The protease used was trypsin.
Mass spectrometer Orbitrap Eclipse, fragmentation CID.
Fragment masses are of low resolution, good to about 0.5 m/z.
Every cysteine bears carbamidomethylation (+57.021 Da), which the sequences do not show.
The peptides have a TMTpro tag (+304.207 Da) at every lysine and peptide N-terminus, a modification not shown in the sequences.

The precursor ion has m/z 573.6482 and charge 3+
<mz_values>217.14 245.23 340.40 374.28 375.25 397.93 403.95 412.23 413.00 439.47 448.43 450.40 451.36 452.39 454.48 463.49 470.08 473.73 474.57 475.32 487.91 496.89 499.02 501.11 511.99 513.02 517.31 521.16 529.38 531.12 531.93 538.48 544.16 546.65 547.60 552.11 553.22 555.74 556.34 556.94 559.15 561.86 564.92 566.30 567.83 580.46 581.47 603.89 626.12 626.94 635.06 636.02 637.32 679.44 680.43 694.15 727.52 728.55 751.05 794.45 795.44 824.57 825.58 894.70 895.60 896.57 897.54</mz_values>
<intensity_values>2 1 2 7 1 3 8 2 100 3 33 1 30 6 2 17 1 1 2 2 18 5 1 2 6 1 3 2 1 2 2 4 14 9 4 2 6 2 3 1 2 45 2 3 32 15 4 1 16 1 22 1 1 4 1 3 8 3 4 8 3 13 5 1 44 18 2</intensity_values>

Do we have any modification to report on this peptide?
Yes, this peptide carries oxidation on M2.

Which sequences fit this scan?
NM[+15.9949]LDTPFEK
Reliability: near certain

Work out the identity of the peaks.
ion	m/z
y4++	413.00
b5+	895.60
b5++	448.43
precursor-H2O+++	567.83
y1+	451.36
b8++	635.06
b5+ 13C	896.57
b6-H2O++	487.91
y5++	463.49
b8-H2O++	626.12
y2+	580.46
y4+	824.57
y4-H2O++	403.95
b4+	794.45
y3+	727.52
y1+ 13C	452.39
b6++	496.89
y4+ 13C	825.58
b3+	679.44
y2+ 13C	581.47
b4+ 13C	795.44
b4++	397.93
y3+ 13C	728.55
b2+	566.30
b3+ 13C	680.43

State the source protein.
Geranyl diphosphate 2-C-methyltransferase (DEJ46_37380, A0A5P2B243), residues 161 to 169.

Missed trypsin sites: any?
No missed cleavages.